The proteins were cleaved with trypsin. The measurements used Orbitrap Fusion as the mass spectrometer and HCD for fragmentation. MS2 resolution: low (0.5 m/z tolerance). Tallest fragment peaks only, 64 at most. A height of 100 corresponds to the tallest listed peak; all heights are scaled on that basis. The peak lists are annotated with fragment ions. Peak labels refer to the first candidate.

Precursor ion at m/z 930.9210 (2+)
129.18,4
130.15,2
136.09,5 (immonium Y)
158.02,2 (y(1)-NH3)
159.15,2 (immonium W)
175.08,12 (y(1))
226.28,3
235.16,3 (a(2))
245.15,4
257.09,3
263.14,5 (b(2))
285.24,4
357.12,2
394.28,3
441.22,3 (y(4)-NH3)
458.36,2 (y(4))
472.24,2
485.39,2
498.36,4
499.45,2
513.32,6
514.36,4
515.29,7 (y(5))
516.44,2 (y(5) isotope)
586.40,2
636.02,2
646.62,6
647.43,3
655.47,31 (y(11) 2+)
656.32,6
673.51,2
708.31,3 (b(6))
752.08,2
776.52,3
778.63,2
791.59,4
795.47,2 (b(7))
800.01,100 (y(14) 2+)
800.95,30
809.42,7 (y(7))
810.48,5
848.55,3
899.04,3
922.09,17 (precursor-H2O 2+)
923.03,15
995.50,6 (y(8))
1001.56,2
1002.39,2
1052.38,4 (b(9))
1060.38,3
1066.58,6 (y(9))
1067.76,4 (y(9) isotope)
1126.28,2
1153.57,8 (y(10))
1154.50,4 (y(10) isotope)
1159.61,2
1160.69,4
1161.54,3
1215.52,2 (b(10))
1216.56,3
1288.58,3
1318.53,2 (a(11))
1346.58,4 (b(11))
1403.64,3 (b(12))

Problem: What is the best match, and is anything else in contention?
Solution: FDSSDRSAWYMGPVSR 99%

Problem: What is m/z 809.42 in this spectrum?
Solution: The ion at m/z 809.42 is y(7), corresponding to the last 7 residues (YMGPVSR), charge 1+.

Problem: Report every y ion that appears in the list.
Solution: y1, y4, y5, y7, y8, y9, y10, y11 and y14.